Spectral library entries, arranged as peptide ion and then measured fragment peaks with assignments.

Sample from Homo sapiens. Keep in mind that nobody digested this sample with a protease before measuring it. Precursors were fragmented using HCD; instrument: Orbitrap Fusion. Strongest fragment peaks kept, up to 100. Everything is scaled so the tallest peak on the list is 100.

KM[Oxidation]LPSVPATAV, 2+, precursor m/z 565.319
84.045 13
84.081 32 immonium K-NH3
86.097 28 immonium L/I
101.071 9
101.108 2 a1
102.055 2
110.072 12
118.087 12 y1
120.081 10
123.092 3
124.076 3
129.066 2
129.103 23
132.103 5
136.076 4
140.119 12
141.103 10 internal-PA-CO
143.119 4
145.098 8 internal-AT-CO
155.082 3 internal-AT-H2O
167.082 3 internal-PS-H2O
169.098 13 internal-PA
173.093 15 internal-AT
173.479 8
173.488 3
183.114 5
185.093 3 internal-PS
189.125 24 y2
197.166 4
211.109 2
212.140 6 b2-CH4SO
214.087 2
223.157 4
226.119 4
242.151 3
242.187 2
245.188 6
251.152 5
252.136 30 internal-PAT-H2O
266.152 6 internal-PSV-H2O
270.147 11 internal-PAT
276.139 3 b2
284.163 9 internal-PSV
290.173 6 y3
295.178 3
307.214 4
308.198 3
320.093 3
323.174 6
325.226 5 b3-CH4SO
339.169 8
341.184 6 internal-PATA
370.247 3
385.219 3 b7++
389.224 10 b3
440.254 8 y5-H2O
442.729 5
458.265 47 y5
462.258 5 b9-H2O++
471.263 12 b9++
483.780 5
488.770 2
497.777 50 b10-H2O++
499.270 4
499.773 5
506.782 32 b10++
512.316 3
537.317 3
542.318 3
555.300 4 b5-H2O
555.794 5
556.263 4
556.318 23 precursor-H2O++
559.294 3
559.677 4
573.306 4 b5
580.387 3
590.369 3
591.017 5
596.358 2
596.690 5
602.368 3
602.700 5
608.382 13 b6-CH4SO
639.721 3
640.060 5
644.384 7 a6
654.370 8 b6-H2O
672.380 100 b6
697.402 4
741.422 5 y8
756.392 3
776.468 4 b8-CH4SO
840.471 20 b8
859.507 3
877.519 2 b9-CH4SO
884.453 9
923.509 11 b9-H2O
941.520 23 b9
1012.558 9 b10
P(correct): 99%

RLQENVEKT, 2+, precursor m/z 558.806
84.045 10 immonium E-H2O
84.081 41 immonium K-NH3
85.336 2
86.097 4 immonium L/I
90.100 3
96.605 3
102.056 16 y1-H2O
112.088 4 immonium R-NH3
117.393 3
118.537 3
120.066 3 y1
120.284 2
125.243 2
129.097 7
129.103 95
157.109 4
160.908 3
173.477 6
173.486 10
179.314 2
205.917 2
214.767 3
225.161 3
225.172 6
230.004 3
231.136 4 y2-NH3
240.137 24 internal-EK-H2O
248.163 18 y2
253.168 4 b2-NH3
258.147 3 internal-EK
270.195 6 b2
291.795 3
340.022 3
348.199 3
359.196 3 y3-H2O
368.516 2
398.254 9 b3
482.276 5
499.303 7 a4
508.285 8
510.273 6 b4-NH3
518.784 4
519.230 6
526.657 4
527.299 21 b4
540.796 3
549.805 20 precursor-H2O++
550.795 5
613.349 8 a5
616.556 3
624.317 12 b5-NH3
641.343 45 b5
695.391 7
712.418 46 a6
740.412 37 b6
824.430 6
841.462 37 a7
852.429 7 b7-NH3
869.456 100 b7
886.479 5
947.029 3
997.553 6 b8
P(correct): 99%

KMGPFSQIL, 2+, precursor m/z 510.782
84.044 11 immonium Q-NH3
84.080 25 immonium K-NH3
86.096 100 immonium L/I
86.099 2
86.101 2
101.071 5 immonium Q
102.055 2
105.066 2
110.071 3
115.086 2
118.086 2
120.080 12 immonium F
127.086 3 internal-GP-CO
129.066 2
129.102 30
132.102 36 y1
136.075 4
141.102 2
143.081 2
143.118 2
155.081 3 internal-GP
157.133 2
173.128 5
173.484 6
174.055 3
185.165 6
197.128 3
198.087 2 internal-SQ-H2O
199.107 2
199.180 3
201.087 2
201.123 4
213.160 2
216.098 5 internal-SQ
217.133 4
227.175 2 y2-H2O
231.149 1
240.135 2
245.095 3
245.186 10 y2
260.143 2 b2
286.122 2 internal-MGP
295.152 2
298.176 2
302.150 3 internal-GPF
314.150 1 internal-PFS-H2O
317.164 3 b3
329.182 2 internal-SQI
332.161 3 internal-PFS
356.195 2
362.175 8
370.191 1
371.173 2
379.687 2 b7-H2O++
388.692 6 b7++
389.186 2
405.197 2
414.218 3 b4
431.236 16
443.710 7
445.234 12 b8++
460.218 2 internal-PFSQ
487.210 2
487.284 3
487.363 6
487.439 5
487.515 8
487.594 4
487.671 4
487.745 4
499.069 2
501.296 1
501.791 3
502.056 2
502.250 20
517.240 2
519.286 1
543.203 1
549.969 2
561.286 10 b5
630.310 3 b6-H2O
642.325 3
647.333 2
648.319 4 b6
660.336 2
665.345 5
700.375 2
741.340 2
758.366 5 b7-H2O
759.353 5 b7-NH3
761.366 4
776.376 47 b7
791.341 1
793.440 2
861.466 3 a8
872.436 4 b8-NH3
886.412 2
888.487 2
889.461 34 b8
904.422 3
P(correct): 99%

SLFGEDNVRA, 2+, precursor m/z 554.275
84.044 6 immonium E-H2O
84.081 28
84.484 3
86.096 40 immonium L/I
87.055 10 immonium N
100.825 3
101.071 4
102.055 4 immonium E
104.053 18
110.071 16
112.087 3 immonium R-NH3
115.086 3
120.081 85 immonium F
128.107 4
129.102 26
132.102 3
136.076 15
143.118 24
149.074 10
171.113 11
173.128 100 a2
173.484 4
177.102 3 internal-FG-CO
186.124 5
187.071 3 internal-GE
201.123 39 b2
205.097 8 internal-FG
207.113 4
229.118 2
229.130 4 y2-NH3
230.077 5 internal-DN
233.165 3
235.108 3
239.114 3
240.135 4
243.080 6
246.156 11 y2
260.107 13
303.170 4
317.193 2
334.140 2 internal-FGE
338.182 5
345.224 3 y3
348.192 10 b3
356.193 4
388.230 3
430.277 4
454.217 59 y8++
459.267 18 y4
468.734 4
470.188 3
509.265 3
509.754 5 b9++
513.783 4
514.285 5
544.776 2
545.272 8 precursor-H2O++
545.778 10 precursor-H2O++ isotope
549.654 2
550.908 2
551.074 3
551.905 3
552.156 3
559.321 4
560.323 5
574.294 23 y5
591.625 2
594.076 3
595.533 4
595.624 7
595.715 13
595.806 6
603.625 6
603.717 2
603.809 3
607.356 4
616.299 4
689.321 8
700.360 6
703.336 16 y6
706.387 3
707.391 7
736.397 2
742.347 3 y7-H2O
743.338 2 y7-NH3
760.357 93 y7
813.449 4
818.378 2
822.416 6
829.419 2
830.422 2
836.387 5
847.427 16
862.396 3 b8
871.433 3
873.401 3
890.404 2 y8-NH3
907.425 97 y8
935.462 4
936.460 19
P(correct): 99%